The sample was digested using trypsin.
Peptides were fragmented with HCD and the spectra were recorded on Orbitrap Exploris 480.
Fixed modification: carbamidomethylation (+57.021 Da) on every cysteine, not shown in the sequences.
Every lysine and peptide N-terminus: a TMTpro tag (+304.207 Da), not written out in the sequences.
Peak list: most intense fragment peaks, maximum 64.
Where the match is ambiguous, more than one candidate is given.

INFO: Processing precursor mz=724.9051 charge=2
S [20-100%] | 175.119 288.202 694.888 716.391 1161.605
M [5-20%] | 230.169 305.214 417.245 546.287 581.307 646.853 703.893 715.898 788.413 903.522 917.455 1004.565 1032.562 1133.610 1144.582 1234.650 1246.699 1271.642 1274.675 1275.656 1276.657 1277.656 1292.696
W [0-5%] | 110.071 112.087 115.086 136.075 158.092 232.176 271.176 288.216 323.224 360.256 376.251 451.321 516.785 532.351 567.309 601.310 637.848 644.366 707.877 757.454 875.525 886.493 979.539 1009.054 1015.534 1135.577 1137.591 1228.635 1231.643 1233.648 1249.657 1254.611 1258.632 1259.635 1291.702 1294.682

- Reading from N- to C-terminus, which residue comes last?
  Arginine [R].

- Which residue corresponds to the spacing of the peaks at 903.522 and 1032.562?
  For a gap of 129.040, the match is glutamate (E), with residue mass 129.043.

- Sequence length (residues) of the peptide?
  The peptide has 9 residues.

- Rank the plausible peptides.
  ARQ[Deamidated]LEEELR
Estimated confidence: 0.99
Alternatives: none

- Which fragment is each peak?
  precursor-NH3++ at 716.391, y2 at 288.202, y1 at 175.119, b7 at 1161.605, a7 at 1133.610, b6 at 1032.562, b5 at 903.522, y3 at 417.245, y4 at 546.287, precursor-H2O++ at 715.898, b7++ at 581.307, intact tag at 305.214, a6 at 1004.565, b7-NH3 at 1144.582, y6 at 788.413, y7 at 917.455, b8++ at 637.848, y1-NH3 at 158.092, b5-NH3 at 886.493, a5 at 875.525, y2-NH3 at 271.176, b6-NH3 at 1015.534, imm R-NH3 at 112.087, b6++ at 516.785, b1 at 376.251, b3-NH3 at 644.366, b4-NH3 at 757.454, b2 at 532.351